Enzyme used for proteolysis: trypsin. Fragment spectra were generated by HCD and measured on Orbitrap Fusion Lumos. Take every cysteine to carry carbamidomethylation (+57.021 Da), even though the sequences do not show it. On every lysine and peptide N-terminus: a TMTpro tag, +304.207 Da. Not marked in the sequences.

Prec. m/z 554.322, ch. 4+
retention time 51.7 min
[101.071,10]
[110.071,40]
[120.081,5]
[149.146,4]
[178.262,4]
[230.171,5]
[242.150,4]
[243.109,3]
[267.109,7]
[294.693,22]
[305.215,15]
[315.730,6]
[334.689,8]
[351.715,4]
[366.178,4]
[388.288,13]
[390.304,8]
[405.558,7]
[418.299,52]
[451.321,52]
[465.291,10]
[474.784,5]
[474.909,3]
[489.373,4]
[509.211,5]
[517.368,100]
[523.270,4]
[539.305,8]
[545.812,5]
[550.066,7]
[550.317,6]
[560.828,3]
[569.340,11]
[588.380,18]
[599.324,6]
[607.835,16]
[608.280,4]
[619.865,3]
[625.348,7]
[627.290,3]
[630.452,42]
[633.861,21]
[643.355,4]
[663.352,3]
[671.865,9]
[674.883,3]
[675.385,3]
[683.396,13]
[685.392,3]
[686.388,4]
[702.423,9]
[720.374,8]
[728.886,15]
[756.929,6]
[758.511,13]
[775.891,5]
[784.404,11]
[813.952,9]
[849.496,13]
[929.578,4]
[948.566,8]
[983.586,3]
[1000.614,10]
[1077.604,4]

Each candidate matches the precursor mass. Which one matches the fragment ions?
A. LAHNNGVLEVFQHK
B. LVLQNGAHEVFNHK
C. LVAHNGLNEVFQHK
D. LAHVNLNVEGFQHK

(B)
The b and y ion matches total 5 for A, 26 for B, 6 for C and 5 for D.

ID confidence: secure
Labelled peaks: y1 at 451.32, y2 at 588.38, y2++ at 294.69, y3 at 702.42, y3++ at 351.72, y4 at 849.50, y5 at 948.57, y5++ at 474.78, y6 at 1077.60, y6++ at 539.31, y7++ at 607.84, y7+++ at 405.56, y8++ at 643.36, y9++ at 671.87, y10++ at 728.89, b1 at 418.30, b2 at 517.37, b3 at 630.45, b4 at 758.51, b6 at 929.58, b7 at 1000.61, b8++ at 569.34, b9++ at 633.86, b10++ at 683.40, b11++ at 756.93, b12++ at 813.95, y3-NH3 at 685.39, y7-NH3++ at 599.32, y9-NH3++ at 663.35, y10-NH3++ at 720.37, y11-NH3++ at 784.40, b7-NH3 at 983.59, b8-NH3++ at 560.83, b9-NH3++ at 625.35, b10-NH3++ at 674.88, a1 at 390.30, a2 at 489.37, precursor-NH3++++ at 550.07, int(LQ) at 242.15, int(QN) at 243.11, int(HE) at 267.11, int(HEV) at 366.18, imm(Q) at 101.07, imm(H) at 110.07, imm(F) at 120.08, cleaved tag at 305.22, precursor-NH3++++ isotope at 550.32, b10-NH3++ isotope at 675.39